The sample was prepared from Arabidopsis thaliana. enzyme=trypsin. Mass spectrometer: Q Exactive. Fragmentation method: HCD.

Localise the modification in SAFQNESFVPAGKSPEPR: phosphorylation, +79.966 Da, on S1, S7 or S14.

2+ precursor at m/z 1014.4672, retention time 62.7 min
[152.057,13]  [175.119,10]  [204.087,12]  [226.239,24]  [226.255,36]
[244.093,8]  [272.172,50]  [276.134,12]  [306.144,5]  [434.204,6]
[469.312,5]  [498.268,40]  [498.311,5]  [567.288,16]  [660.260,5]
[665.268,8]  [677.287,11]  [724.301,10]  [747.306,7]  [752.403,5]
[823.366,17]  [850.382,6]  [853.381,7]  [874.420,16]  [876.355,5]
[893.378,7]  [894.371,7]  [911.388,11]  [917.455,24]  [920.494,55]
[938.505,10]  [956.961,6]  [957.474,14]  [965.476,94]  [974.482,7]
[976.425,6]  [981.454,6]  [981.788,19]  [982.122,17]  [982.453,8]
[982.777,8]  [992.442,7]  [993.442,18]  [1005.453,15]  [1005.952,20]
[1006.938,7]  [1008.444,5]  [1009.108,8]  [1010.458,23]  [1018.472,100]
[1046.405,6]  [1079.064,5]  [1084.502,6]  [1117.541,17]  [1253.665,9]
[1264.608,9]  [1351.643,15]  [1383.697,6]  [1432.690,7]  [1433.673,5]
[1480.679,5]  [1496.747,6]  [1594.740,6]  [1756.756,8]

For b9+ at 1010.458, y9+ at 1018.472 and y10+ at 1117.541, S14 gives a match and placement on S7 gives none. For b9+ at 1010.458, y9+ at 1018.472 and y10+ at 1117.541, S14 gives a match and placement on S1 gives none. The answer is S14, corresponding to SAFQNESFVPAGKS[Phospho]PEPR.

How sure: firm
Ions assigned:
| m/z | ion |
|---|---|
| 1018.472 | y9+ |
| 965.476 | prec-H3PO4++ |
| 920.494 | y9-H3PO4+ |
| 272.172 | y2+ |
| 498.268 | y4+ |
| 1010.458 | b9+ |
| 1005.952 | prec-NH3++ |
| 1117.541 | y10+ |
| 567.288 | y5-H3PO4+ |
| 1351.643 | y12+ |
| 1005.453 | prec-H2O++ |
| 276.134 | int(FQ) |
| 677.287 | b6+ |
| 911.388 | b8+ |
| 175.119 | y1+ |
| 1253.665 | y12-H3PO4+ |
| 1264.608 | y11+ |
| 1756.756 | b16+ |
| 244.093 | int(NE) |
| 665.268 | y5+ |
| 894.371 | b8-NH3+ |
| 893.378 | b8-H2O+ |
| 992.442 | b9-H2O+ |
| 853.381 | y15-NH3++ |
| 1432.690 | b14-H3PO4+ |
| 1496.747 | y14-H3PO4+ |
| 850.382 | y7+ |
| 434.204 | b4+ |
| 660.260 | b6-NH3+ |
| 752.403 | y7-H3PO4+ |
| 306.144 | b3+ |
| 1480.679 | y13+ |